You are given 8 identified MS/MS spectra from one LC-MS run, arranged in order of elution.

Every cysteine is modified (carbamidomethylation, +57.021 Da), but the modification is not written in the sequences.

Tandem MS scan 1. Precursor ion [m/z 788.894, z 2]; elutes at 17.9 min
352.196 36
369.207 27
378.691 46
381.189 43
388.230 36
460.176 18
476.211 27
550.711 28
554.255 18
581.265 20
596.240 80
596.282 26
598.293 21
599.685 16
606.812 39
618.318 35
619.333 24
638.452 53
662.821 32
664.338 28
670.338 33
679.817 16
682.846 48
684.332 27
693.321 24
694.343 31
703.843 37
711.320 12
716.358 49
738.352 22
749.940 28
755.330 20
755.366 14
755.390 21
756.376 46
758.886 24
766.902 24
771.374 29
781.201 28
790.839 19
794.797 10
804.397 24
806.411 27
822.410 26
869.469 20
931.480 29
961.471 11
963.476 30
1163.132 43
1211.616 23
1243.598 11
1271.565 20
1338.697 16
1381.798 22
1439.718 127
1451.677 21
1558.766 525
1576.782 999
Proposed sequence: HTQNDLLHTENVR 90%
Matched intensity: 44%
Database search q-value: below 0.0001
Matched peaks: 388.230 y3 | 596.240 b5 | 618.318 y5 | 693.321 b12-NH3++ | 738.352 y6-NH3 | 755.390 y6 | 804.397 b7-H2O | 822.410 b7 | 1338.697 y11 | 1439.718 y12 | 1576.782 precursor

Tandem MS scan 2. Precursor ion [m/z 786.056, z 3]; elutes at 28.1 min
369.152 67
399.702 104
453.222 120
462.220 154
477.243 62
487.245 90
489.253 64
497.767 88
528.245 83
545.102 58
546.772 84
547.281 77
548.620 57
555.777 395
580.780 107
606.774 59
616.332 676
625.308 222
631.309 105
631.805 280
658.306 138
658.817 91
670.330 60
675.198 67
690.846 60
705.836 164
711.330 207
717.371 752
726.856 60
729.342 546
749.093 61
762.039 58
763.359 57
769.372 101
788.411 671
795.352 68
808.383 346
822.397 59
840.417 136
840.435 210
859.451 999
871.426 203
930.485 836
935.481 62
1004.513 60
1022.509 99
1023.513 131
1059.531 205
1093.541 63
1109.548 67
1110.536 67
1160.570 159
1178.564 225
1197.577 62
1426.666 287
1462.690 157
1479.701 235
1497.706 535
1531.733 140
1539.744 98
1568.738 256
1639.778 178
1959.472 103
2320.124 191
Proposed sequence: AESKPESPPVSSTEAAATPAATEK 90%
Matched intensity: 63%
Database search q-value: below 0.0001
Matched peaks: 453.222 b9-H2O++ | 462.220 b9++ | 616.332 y6 | 658.817 y14-H2O++ | 711.330 b7-H2O | 717.371 y7 | 729.342 b7 | 788.411 y8 | 808.383 b8-H2O | 859.451 y9 | 930.485 y10 | 1004.513 b10-H2O | 1022.509 b10 | 1059.531 y11 | 1109.548 b11 | 1160.570 y12 | 1178.564 b12-H2O | 1426.666 b14 | 1479.701 b15-H2O | 1497.706 b15 | 1568.738 b16 | 1639.778 b17

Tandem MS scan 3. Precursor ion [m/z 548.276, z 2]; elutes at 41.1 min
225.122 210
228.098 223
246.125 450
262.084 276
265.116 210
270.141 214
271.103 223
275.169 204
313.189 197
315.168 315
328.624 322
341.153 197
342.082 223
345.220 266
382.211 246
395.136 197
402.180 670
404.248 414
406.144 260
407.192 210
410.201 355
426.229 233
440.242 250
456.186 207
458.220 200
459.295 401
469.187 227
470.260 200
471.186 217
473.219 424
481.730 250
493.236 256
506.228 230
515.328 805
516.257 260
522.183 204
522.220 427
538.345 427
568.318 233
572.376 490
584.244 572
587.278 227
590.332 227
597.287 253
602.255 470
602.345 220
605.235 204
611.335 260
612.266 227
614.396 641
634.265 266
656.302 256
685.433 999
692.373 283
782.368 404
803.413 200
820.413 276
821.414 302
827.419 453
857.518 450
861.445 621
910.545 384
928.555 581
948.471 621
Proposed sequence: FGAETWGVTK 90%
Matched intensity: 8%
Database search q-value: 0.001
Matched peaks: 404.248 y4 | 506.228 b5 | 590.332 y5 | 820.413 y7 | 948.471 y9

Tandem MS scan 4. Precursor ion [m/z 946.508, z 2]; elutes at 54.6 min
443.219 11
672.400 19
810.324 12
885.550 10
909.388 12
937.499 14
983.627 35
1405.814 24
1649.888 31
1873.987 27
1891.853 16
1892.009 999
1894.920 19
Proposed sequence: LEEDGEHVVLVAQGGVIK 90%
Matched intensity: 93%
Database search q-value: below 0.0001
Matched peaks: 672.400 y7 | 810.324 b7 | 909.388 b8 | 937.499 precursor-H2O++ | 983.627 y10 | 1405.814 y14 | 1649.888 y16 | 1892.009 precursor

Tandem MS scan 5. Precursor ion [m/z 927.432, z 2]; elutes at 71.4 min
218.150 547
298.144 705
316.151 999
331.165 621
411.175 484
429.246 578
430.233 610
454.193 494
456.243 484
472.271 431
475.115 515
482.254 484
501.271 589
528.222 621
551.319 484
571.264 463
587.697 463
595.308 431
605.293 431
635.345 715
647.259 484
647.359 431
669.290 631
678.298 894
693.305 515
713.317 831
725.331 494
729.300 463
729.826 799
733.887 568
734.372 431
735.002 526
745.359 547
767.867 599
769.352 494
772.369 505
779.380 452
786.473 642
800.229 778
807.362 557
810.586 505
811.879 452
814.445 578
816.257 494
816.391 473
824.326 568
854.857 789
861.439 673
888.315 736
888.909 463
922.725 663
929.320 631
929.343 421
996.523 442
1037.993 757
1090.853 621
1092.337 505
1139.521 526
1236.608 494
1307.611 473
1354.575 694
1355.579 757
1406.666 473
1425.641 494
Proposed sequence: VDTIAPDESFSMLESGR 90%
Matched intensity: 19%
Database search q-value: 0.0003
Matched peaks: 298.144 b3-H2O | 316.151 b3 | 482.254 b5-H2O | 669.290 y12-NH3++ | 713.317 y13++ | 779.380 y7 | 811.879 y15-NH3++ | 1354.575 y12 | 1355.579 y12 M+1 | 1406.666 b13 | 1425.641 y13

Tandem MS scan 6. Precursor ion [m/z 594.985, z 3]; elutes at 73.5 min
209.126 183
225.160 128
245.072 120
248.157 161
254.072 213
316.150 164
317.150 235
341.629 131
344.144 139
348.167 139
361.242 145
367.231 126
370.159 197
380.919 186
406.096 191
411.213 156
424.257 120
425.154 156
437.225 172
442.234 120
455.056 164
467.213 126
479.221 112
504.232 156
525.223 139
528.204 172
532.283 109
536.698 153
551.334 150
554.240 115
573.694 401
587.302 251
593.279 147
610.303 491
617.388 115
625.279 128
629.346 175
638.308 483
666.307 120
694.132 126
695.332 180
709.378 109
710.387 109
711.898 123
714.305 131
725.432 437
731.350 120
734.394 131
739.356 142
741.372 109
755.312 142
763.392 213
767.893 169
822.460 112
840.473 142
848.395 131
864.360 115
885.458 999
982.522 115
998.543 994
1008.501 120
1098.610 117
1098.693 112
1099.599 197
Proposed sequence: GLASLDEVICLNHITK 90%
Matched intensity: 27%
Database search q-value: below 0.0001
Matched peaks: 248.157 y2 | 316.150 SLD internal | 344.144 DEV internal | 361.242 y3 | 424.257 b5-H2O | 525.223 CLNH internal | 725.432 y6 | 885.458 y7 | 998.543 y8

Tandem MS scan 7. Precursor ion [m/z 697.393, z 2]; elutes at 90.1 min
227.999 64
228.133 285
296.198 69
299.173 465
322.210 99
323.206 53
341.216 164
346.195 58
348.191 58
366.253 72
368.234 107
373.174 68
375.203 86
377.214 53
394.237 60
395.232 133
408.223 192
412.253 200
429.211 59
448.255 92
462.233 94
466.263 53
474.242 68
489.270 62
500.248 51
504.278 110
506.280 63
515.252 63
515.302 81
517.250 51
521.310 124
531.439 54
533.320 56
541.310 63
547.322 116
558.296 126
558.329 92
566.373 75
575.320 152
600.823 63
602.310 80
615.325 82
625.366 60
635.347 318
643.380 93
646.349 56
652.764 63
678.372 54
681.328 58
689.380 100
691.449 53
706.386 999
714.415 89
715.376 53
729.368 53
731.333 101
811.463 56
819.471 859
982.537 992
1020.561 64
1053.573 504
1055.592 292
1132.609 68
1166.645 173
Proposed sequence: LNLAYIANLFNK 98%
Matched intensity: 62%
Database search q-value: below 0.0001
Matched peaks: 228.133 b2 | 323.206 b3-H2O | 341.216 b3 | 348.191 LAY internal | 375.203 NLF internal | 394.237 b4-H2O | 395.232 b4-NH3 | 408.223 y3 | 412.253 b4 | 462.233 NLAY internal | 504.278 y4-NH3 | 521.310 y4 | 547.322 a5 | 558.296 b5-NH3 | 575.320 b5 | 635.347 y5 | 706.386 y6 | 819.471 y7 | 982.537 y8 | 1053.573 y9 | 1166.645 y10

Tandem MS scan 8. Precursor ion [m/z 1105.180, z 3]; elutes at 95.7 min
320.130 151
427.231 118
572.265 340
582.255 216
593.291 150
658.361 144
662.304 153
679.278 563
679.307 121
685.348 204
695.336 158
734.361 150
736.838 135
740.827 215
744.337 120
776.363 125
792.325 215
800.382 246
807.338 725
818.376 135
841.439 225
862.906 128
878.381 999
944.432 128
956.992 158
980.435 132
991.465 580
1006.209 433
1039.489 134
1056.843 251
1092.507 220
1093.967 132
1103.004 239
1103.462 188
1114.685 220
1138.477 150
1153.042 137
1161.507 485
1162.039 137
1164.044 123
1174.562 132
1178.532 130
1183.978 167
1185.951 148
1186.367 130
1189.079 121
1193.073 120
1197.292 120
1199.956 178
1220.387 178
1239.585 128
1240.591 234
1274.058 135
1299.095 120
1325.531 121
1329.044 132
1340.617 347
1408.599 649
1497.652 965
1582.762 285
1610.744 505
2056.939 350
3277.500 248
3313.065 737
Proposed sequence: AAVSDQLDNTYTM(+15.99)ALLSYTFTLAQNQDM(+15.99)R 90%
Matched intensity: 48%
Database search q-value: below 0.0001
Matched peaks: 427.231 LAQN internal | 572.265 b6 | 662.304 y11-NH3++ | 679.278 y5 | 685.348 b7 | 800.382 b8 | 807.338 y6 | 878.381 y7 | 991.465 y8 | 1092.507 y9 | 1161.507 b11-NH3 | 1178.532 b11 | 1239.585 y10 | 1340.617 y11 | 1408.599 b13-H2O | 1497.652 b14 | 1610.744 b15 | 2056.939 b19-H2O

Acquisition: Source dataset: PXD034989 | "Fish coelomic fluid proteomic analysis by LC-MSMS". Protease: trypsin. Tandem mass spectra were obtained on timsTOF Pro.